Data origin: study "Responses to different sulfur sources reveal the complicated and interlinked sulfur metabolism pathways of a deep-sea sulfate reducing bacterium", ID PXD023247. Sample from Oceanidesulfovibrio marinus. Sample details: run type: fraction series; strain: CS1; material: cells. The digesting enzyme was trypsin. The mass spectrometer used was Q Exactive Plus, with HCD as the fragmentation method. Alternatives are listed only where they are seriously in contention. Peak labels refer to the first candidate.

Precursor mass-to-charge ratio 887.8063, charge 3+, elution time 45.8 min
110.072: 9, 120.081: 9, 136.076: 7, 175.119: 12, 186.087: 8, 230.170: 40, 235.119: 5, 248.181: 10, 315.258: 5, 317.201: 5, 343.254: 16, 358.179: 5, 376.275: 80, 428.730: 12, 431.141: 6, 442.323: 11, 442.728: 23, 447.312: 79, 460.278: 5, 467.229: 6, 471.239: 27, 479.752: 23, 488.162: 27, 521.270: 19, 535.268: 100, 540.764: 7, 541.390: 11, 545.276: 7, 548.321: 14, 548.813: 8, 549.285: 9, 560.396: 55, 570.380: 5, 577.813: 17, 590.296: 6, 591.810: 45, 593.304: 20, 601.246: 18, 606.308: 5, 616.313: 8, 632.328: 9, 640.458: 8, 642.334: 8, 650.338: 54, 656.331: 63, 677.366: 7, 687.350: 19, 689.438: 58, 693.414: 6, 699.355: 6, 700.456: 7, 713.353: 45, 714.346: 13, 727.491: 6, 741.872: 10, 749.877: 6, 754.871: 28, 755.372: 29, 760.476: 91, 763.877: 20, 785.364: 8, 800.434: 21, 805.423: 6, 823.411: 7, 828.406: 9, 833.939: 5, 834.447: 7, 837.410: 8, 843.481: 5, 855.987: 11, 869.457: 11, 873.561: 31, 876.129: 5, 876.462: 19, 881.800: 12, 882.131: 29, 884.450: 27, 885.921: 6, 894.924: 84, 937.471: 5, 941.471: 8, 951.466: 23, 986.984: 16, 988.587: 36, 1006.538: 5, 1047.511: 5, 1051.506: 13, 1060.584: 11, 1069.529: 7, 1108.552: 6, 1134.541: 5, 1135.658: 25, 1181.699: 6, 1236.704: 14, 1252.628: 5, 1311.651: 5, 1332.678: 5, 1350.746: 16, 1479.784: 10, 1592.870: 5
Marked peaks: 110.072 is Imm-H; 120.081 is Imm-F; 186.087 is internal GQ; 230.170 is whole tag; 235.119 is internal PH; 317.201 is b1; 376.275 is y1; 442.728 is b6++; 447.312 is y2; 471.239 is b7++; 535.268 is b8++; 549.285 is b3; 560.396 is y3; 591.810 is b9++; 632.328 is b4-H2O; 650.338 is b4; 656.331 is b10++; 689.438 is y4; 713.353 is b11++; 754.871 is b12-H2O++; 755.372 is b12-H2O++ M+1; 760.476 is y5; 763.877 is b12++; 828.406 is b13-H2O++; 837.410 is b13++; 873.561 is y6; 881.800 is parent-H2O+++; 882.131 is parent-NH3+++; 884.450 is b6; 885.921 is b14-H2O++; 894.924 is b14++; 941.471 is b7; 951.466 is b15++; 986.984 is b16++; 988.587 is y7; 1006.538 is y16++; 1051.506 is b17++; 1069.529 is b8; 1135.658 is y8; 1236.704 is y9; 1311.651 is b10; 1350.746 is y10; 1479.784 is y11; 1592.870 is y12
Top hit: [TMT6plex]-SMTTPHGQLENTFDIAELAK[TMT6plex]
Estimated probability: 99%
Elemental formula: C111[13C]8H191N27[15N]2O37S
Precursor error: +3.2 ppm
Explained intensity: 70%
Backbone bonds with an ion: 17 of 19
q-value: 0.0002
Neutral mass: 2660.397 Da
Stretches of unproven order: M2-T3, P5-H6
Probable second peptide in the scan: [TMT6plex]-LVVVSPIEDSPAYR (2+), giving 175.119 is y1; 442.323 is b2; 541.390 is b3; 593.304 is y5; 640.458 is b4; 727.491 is b5; 1047.511 is y9; 1134.541 is y10; 1181.699 is b9; 1332.678 is y12